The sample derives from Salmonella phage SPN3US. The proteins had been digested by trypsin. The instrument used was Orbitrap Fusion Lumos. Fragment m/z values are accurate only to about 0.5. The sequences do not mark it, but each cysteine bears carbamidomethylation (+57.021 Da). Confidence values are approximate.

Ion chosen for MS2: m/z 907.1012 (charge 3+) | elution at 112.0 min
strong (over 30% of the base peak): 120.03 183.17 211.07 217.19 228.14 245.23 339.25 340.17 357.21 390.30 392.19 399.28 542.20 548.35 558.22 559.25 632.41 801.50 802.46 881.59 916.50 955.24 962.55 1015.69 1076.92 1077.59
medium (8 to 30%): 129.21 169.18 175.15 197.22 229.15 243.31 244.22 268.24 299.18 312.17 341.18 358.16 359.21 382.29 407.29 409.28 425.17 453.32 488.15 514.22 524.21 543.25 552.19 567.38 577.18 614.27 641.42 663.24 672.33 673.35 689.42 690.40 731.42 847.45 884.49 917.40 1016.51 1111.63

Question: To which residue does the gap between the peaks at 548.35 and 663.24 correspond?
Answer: It works out to 114.89, which fits aspartate (D) (residue mass 115.03).

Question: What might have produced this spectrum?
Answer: [Gln->pyro-Glu]-QVELNPFFCPDADKLDALDELMR
Assignment confidence: probable, 90%
Other contenders: nothing close

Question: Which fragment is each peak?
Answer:
imm(F): 120.03
y_1: 175.15
a_2: 183.17
b_2: 211.07
a_3: 312.17
b_3: 340.17
b_4: 453.32
y_4: 548.35
b_5: 567.38
y_5: 663.24
y_14(2+): 801.50
y_7: 847.45
y_15(2+): 881.59
y_16(2+): 955.24
y_8: 962.55
y_18(2+): 1076.92

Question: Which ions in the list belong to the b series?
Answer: b2, b3, b4 and b5.

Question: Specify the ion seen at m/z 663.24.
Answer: The peak at m/z 663.24 is the ion y_5, which here means the last 5 residues (DELMR), charge 1+.